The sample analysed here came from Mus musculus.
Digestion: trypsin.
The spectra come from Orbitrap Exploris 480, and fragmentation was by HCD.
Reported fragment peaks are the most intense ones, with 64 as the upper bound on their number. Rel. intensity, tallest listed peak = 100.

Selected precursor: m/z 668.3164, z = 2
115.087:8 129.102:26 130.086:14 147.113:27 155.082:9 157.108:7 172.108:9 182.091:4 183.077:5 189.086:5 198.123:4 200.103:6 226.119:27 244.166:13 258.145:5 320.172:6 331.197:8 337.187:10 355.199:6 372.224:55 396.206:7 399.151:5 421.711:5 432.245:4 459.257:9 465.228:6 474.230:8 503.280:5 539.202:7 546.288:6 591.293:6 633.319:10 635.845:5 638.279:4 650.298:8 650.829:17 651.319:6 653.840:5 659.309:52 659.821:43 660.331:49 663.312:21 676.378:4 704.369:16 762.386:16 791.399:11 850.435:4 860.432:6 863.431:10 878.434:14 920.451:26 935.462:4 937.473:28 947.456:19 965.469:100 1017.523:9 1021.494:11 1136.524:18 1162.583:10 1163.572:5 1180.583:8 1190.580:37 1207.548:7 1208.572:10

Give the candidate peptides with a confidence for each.
* QADTGTVC(cam)ATSPK - 0.99

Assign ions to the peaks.
129.10 (y1-H2O), 130.09 (y1-NH3), 147.11 (y1), 172.11 (a2), 182.09 (b2-H2O), 183.08 (b2-NH3), 200.10 (b2), 244.17 (y2), 258.15 (internal GTV), 331.20 (y3), 399.15 (b4-NH3), 432.25 (y4), 503.28 (y5), 659.31 (prec-H2O^2), 663.31 (y6), 762.39 (y7), 863.43 (y8), 920.45 (y9), 1021.49 (y10), 1136.52 (y11)
Another precursor seems to contribute: RYPSSISSSPQK (2+), giving 320.17 (b2), 372.22 (y3), 459.26 (y4), 546.29 (y5), 633.32 (y6), 704.37 (b6), 791.40 (b7), 878.43 (b8), 965.47 (b9), 1017.52 (y10), 1180.58 (y11), 1190.58 (b11)